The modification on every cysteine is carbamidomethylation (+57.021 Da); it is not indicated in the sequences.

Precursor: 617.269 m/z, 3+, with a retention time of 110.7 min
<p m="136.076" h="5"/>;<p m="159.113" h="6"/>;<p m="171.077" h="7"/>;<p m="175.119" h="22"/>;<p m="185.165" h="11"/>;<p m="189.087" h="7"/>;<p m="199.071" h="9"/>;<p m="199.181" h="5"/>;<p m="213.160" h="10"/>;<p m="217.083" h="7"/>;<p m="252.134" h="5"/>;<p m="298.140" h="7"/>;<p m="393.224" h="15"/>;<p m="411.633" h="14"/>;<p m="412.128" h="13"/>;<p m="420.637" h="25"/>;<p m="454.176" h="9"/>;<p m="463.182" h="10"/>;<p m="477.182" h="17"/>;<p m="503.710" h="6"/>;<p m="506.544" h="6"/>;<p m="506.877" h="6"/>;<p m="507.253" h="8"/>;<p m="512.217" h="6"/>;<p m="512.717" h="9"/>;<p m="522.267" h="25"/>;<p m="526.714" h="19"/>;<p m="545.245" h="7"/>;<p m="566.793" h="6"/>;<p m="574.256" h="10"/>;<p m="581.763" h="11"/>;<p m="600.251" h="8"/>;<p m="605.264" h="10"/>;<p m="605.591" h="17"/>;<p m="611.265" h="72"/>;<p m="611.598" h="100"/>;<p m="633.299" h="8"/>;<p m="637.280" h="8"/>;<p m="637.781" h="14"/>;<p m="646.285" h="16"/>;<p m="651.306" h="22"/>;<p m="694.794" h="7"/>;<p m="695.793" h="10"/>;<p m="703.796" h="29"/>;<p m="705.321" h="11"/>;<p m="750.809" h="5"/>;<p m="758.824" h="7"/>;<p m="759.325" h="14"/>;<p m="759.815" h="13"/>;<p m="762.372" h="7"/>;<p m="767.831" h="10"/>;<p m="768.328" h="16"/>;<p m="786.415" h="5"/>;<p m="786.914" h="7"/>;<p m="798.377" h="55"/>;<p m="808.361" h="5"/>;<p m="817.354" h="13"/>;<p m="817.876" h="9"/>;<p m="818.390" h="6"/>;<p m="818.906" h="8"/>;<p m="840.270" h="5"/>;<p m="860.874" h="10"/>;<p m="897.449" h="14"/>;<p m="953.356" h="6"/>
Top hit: ESVQDENLVFEEFAR with a calcium ion in place of two protons (+37.947 Da) (unlocalised)
Match confidence: 0.90
Organism: Mus musculus | Neutral mass: 1848.785 Da
Matched peaks: 611.598 is parent-NH3 3+, 611.265 is parent-H2O 3+, 798.377 is y6, 703.796 is y11 2+, 522.267 is y4, 175.119 is y1, 651.306 is y5, 646.285 is y10 2+, 768.328 is y12 2+ isotope, 393.224 is y3, 897.449 is y7, 637.781 is y10-NH3 2+, 759.325 is y12-NH3 2+, 817.354 is y13 2+, 185.165 is int(LV-CO), 860.874 is y14 2+, 767.831 is y12 2+, 574.256 is y14 3+, 213.160 is int(LV), 199.071 is b2-H2O, 637.280 is y10-H2O 2+, 633.299 is y5-H2O, 694.794 is y11-H2O 2+, 758.824 is y12-H2O 2+, 189.087 is a2, 298.140 is b3-H2O, 217.083 is b2, 545.245 is y13 3+, 953.356 is b8, 512.217 is y12 3+, 840.270 is b7, 808.361 is y13-H2O 2+

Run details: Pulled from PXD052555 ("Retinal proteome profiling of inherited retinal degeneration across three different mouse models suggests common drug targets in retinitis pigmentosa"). Organism(s): Mus musculus. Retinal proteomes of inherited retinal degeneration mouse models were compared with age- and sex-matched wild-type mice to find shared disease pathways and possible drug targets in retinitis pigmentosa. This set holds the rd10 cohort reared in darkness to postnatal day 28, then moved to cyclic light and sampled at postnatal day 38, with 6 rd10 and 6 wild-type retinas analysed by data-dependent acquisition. Conditions of this sample: material: retina; genotype: wild type; health: healthy; time: postnatal day 38; setting: dark rearing to postnatal day 28, then cyclic light rearing for 9 days; sex: male. The enzyme used for digestion was trypsin. Mass spectrometer: Q Exactive. Fragmentation method: HCD.